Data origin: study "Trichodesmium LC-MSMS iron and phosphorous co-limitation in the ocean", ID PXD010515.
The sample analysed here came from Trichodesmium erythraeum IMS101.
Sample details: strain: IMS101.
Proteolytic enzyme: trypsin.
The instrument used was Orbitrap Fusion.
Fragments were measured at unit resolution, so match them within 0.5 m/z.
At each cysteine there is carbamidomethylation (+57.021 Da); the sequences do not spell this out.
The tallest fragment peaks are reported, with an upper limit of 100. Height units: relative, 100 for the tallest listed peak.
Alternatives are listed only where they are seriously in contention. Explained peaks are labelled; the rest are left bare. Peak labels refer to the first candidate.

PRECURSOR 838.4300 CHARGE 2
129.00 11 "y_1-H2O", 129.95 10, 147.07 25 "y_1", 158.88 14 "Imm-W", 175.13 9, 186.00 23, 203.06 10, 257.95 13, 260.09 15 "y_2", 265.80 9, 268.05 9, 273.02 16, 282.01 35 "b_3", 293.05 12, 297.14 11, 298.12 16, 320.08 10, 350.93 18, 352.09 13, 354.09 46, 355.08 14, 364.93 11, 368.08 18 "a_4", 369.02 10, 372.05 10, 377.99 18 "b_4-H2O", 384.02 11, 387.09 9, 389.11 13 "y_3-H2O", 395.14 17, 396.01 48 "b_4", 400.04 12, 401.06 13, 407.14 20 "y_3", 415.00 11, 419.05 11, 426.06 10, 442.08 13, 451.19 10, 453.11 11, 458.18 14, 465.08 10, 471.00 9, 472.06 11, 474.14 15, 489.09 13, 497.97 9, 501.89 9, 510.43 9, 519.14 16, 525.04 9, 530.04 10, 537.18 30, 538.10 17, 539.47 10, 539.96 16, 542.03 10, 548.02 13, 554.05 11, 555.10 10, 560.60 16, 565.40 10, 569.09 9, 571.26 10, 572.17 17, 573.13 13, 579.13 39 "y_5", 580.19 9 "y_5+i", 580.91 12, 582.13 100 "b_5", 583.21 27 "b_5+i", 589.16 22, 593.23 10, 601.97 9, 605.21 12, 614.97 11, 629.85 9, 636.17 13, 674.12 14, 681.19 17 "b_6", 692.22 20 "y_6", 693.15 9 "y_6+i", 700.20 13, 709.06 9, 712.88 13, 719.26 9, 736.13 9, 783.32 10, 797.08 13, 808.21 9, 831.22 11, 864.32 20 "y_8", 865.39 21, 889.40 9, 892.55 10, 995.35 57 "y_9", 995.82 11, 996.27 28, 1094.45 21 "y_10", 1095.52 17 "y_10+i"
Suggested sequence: [-17.0265]-QVANWVMGDITAFLK
Estimated confidence: 99%
Mods: cyclisation to pyroglutamate on the N-terminus
Chemical formula: C78H118N18O21S
Precursor error: +0.9 ppm
Intensity explained: 35%
Backbone bonds with an ion: 10 of 14
From protein: Aspartyl/glutamyl-tRNA(Asn/Gln) amidotransferase subunit B (gatB, Q10XY9)
Position in protein: 359-373
Species: Trichodesmium erythraeum
Order taken from the database: Q1-A3, G8-D9, T11-A12